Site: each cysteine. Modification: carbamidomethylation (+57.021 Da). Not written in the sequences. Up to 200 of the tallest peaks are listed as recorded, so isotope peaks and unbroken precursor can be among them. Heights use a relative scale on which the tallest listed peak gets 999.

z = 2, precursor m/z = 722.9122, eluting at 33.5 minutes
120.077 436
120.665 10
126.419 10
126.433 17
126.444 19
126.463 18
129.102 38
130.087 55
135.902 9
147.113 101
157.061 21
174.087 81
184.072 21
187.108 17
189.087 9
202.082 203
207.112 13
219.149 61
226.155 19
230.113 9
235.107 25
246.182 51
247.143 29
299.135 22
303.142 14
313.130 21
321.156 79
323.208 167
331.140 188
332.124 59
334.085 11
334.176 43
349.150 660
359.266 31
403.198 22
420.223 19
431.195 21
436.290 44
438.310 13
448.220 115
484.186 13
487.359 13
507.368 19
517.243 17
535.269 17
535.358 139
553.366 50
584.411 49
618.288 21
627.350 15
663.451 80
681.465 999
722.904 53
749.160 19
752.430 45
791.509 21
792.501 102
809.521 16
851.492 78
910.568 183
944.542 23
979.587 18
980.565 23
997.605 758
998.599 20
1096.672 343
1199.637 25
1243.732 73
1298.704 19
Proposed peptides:
#1 NSFVSTQPPKLVK, probability 99%
Elemental formula: C66H109N17O19
Calculated monoisotopic mass: 1443.8086 Da
Mass error: +0.9 ppm
Matched intensity: 82%
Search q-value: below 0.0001
Protein match: Vacuolar aminopeptidase 1 (SMACR_04402, A0A8S8ZKZ4)
Residues: 259-271
Taxon: Sordaria macrospora
Order taken from the database: N1-S2
Peaks accounted for:
  129.102 y1-H2O
  130.087 y1-NH3
  147.113 y1
  174.087 a2
  184.072 b2-H2O
  187.108 internal VS
  189.087 internal ST
  202.082 b2
  207.112 internal SF-CO
  219.149 internal FV-CO
  226.155 internal PK
  230.113 internal TQ
  235.107 internal SF
  246.182 y2
  247.143 internal FV
  321.156 a3
  323.208 internal PPK
  331.140 b3-H2O
  332.124 b3-NH3
  334.176 internal SFV
  349.150 b3
  359.266 y3
  420.223 a4
  431.195 b4-NH3
  436.290 internal PPKL
  438.310 internal PKLV
  448.220 b4
  487.359 y4
  517.243 b5-H2O
  535.269 b10-NH3²⁺
  535.358 internal PPKLV
  584.411 y5
  618.288 b6-H2O
  681.465 y6
  792.501 y7-NH3
  809.521 y7
  910.568 y8
  979.587 y9-H2O
  980.565 y9-NH3
  997.605 y9
  1096.672 y10
  1199.637 b11
  1243.732 y11
  1298.704 b12

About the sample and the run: Species of origin: Sordaria macrospora. Experimental condition: strain: R19027 (wild type); genotype: wild type; genome: PRJNA391581; material: mycelium; time: 7 days; medium: BMM liquid medium; method: trypsin digestion, pH 8. Protein cleavage by trypsin.